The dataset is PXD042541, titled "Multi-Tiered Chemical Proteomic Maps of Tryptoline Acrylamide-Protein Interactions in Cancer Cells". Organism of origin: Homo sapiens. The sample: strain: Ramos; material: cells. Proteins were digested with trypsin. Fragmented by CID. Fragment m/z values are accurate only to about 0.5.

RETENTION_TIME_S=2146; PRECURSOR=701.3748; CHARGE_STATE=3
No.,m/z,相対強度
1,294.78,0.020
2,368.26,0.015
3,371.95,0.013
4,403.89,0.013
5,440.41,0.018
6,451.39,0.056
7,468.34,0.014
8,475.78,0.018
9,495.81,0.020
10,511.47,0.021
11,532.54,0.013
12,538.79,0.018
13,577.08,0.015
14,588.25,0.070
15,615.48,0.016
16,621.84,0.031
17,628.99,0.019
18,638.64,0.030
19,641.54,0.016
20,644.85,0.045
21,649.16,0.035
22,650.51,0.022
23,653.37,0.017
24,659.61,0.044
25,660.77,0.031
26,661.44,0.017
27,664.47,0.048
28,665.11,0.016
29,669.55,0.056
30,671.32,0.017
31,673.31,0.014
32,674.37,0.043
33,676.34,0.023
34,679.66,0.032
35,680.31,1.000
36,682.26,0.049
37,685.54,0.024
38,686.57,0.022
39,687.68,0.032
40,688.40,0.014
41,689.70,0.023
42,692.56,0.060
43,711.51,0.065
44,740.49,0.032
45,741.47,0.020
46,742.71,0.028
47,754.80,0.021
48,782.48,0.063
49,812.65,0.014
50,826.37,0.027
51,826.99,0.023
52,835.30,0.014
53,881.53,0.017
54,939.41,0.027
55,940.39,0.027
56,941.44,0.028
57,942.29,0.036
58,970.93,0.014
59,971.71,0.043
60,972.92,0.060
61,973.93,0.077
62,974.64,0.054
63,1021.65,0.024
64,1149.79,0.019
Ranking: {"[TMTpro]-YQDAPAAQFM[Oxidation]AHK[TMTpro]": "90%"}
Formula: C82[13C]14H146N20[15N]4O26S; Theoretical neutral mass: 2101.0912 Da; Share of listed intensity explained: 11%; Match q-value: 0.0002; Species: Homo sapiens; Observed mass: 2101.103 Da; Order not fixed by the main ion series: Y1-D3, P5-A7, Q8-M10, A11-H12
Peak identities: 451.39 is y1; 511.47 is b7^2+; 659.61 is y3; 711.51 is b3; 782.48 is b4; 826.37 is b12^2+; 1021.65 is b7